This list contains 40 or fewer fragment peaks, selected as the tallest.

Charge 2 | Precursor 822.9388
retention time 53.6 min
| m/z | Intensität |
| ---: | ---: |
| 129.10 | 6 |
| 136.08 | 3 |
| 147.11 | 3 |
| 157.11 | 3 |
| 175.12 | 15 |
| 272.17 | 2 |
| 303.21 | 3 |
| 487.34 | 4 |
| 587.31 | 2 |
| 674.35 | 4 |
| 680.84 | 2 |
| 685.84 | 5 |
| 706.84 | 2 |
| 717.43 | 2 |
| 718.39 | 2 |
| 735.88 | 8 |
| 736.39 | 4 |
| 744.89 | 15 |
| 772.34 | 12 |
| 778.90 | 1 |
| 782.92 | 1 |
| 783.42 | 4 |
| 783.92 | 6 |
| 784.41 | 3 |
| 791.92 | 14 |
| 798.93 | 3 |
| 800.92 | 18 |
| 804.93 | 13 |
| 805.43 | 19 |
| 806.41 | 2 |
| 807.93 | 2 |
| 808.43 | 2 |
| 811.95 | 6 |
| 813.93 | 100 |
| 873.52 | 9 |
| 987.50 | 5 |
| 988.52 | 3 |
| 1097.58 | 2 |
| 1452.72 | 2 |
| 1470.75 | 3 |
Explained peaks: y1 +R (175.12), y2 +K (303.21), y4 +AL (487.34), y6 +TE (717.43), y7 +R (873.52), y9 +SD(na) (1097.58), b7 (772.34), b13 (1470.75), b13²⁺ (735.88), y1-H2O (157.11), b13-H2O (1452.72), precursor-H2O²⁺ (813.93), Imm-Y (136.08)
First choice: LITYGSDRTEALKR with a sodium ion in place of a proton (+21.982 Da); the site is not settled (prob. 0.40)
Observed mass: 1643.863 Da

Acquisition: The study covers Homo sapiens and Mus musculus. Digestion: trypsin. The measurements were made on Q Exactive.